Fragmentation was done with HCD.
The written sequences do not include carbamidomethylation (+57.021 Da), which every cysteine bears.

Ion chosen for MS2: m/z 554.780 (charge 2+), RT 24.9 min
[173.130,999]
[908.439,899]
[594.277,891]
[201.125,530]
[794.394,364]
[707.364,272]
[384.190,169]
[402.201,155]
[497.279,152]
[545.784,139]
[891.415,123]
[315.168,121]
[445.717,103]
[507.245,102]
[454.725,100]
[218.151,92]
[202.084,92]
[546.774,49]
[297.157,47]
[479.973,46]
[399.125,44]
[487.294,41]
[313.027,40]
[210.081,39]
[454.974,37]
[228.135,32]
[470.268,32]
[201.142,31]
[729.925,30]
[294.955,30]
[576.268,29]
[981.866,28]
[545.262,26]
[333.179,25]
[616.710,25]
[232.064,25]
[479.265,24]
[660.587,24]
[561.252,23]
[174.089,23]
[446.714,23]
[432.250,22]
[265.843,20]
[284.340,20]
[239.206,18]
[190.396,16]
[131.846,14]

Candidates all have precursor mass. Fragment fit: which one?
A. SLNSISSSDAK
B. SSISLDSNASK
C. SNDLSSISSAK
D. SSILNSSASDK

SLNSISSSDAK, choice A.

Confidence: secure, 99%
Annotation:
  173.130 a2
  908.439 y9
  594.277 y6
  201.125 b2
  794.394 y8
  707.364 y7
  384.190 b4-H2O
  402.201 b4
  497.279 b5-H2O
  891.415 b9
  315.168 b3
  445.717 y9-H2O(2+)
  507.245 y5
  454.725 y9(2+)
  218.151 y2
  202.084 NS internal
  297.157 b3-H2O
  228.135 LN internal
  576.268 y6-H2O
  333.179 y3
  174.089 NS-CO internal